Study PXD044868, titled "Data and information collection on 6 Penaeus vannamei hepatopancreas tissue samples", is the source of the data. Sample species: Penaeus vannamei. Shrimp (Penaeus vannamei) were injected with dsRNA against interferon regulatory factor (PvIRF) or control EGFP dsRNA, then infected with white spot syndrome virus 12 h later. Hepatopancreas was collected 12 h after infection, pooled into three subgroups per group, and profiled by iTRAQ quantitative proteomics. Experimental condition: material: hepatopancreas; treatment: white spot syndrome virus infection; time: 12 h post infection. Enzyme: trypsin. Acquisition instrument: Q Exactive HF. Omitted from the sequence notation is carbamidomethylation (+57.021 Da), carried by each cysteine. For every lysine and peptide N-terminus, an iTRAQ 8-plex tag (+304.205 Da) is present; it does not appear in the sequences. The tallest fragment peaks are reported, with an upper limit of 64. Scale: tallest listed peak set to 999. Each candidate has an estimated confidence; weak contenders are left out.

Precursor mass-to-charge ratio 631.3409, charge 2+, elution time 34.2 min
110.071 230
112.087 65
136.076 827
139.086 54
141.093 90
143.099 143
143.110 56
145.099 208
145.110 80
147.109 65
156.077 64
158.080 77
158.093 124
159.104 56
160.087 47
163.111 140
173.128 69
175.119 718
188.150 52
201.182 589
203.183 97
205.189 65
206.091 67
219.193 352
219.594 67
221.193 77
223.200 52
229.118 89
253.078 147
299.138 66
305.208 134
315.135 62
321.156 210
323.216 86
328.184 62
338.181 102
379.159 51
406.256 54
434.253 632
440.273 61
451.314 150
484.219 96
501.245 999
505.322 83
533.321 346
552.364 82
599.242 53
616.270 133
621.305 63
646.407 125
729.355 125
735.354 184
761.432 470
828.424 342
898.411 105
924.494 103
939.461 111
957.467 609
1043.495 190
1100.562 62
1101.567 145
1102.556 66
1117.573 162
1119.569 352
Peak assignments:
y1 +R	175.119
y2 +Y	338.181
y3 +Y	501.245
y4 +D	616.270
y5 +I	729.355
y6 +V	828.424
b1 +E	434.253
b2 +V	533.321
b3 +I	646.407
b4 +D	761.432
b5 +Y	924.494
y1-17	158.093
y2-17	321.156
y3-17	484.219
y4-17	599.242
a1	406.256
a2	505.322
ID internal	229.118
VID internal	328.184
immonium R-17	112.087
immonium Y	136.076
Suggested sequence: EVIDYYR (very strong)
Modifications: only the fixed ones; Monoisotopic mass: 1260.6657 Da; Share of listed intensity explained: 50%; Protein match: Mitochondrial import inner membrane translocase subunit TIM50 (C7M84_009798, A0A3R7NF98); Location: 340-346; Measured neutral mass: 1260.667 Da; Order not shown by the fragments: none